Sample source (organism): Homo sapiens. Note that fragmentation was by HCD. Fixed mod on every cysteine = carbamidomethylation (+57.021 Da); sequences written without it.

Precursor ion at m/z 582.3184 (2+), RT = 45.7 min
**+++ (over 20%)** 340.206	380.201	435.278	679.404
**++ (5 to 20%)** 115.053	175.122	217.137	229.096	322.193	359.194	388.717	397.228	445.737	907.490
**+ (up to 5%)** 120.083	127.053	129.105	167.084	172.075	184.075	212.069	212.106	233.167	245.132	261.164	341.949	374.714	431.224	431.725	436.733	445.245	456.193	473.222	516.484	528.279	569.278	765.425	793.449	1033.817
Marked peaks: {"y1 +R": 175.122, "y2 +F": 322.193, "y3 +L": 435.278, "y5 +PF": 679.404, "y5²⁺": 340.206, "y6 +N": 793.449, "y6²⁺": 397.228, "y8 +GG": 907.490, "y6-NH3²⁺": 388.717, "y8-NH3²⁺": 445.737, "internal GG": 115.053, "internal GN": 172.075, "internal NP": 212.106, "internal PF-CO": 217.137, "internal GGN": 229.096, "internal FL-CO": 233.167, "internal PF": 245.132, "internal FL": 261.164, "imm F": 120.083}
Best match: GAKGGNPFLFR
Confidence: firm, 99%
Could also be: none in contention
Precursor error: -2.1 ppm
Share of listed intensity explained: 82%
Backbone bonds with an ion: 6 of 10
Protein: Protein Njmu-R1 (C17orf75, Q9HAS0)
Residues: 306-316
Observed mass: 1162.622 Da
Order not shown by the fragments: G1-K3, P7-F8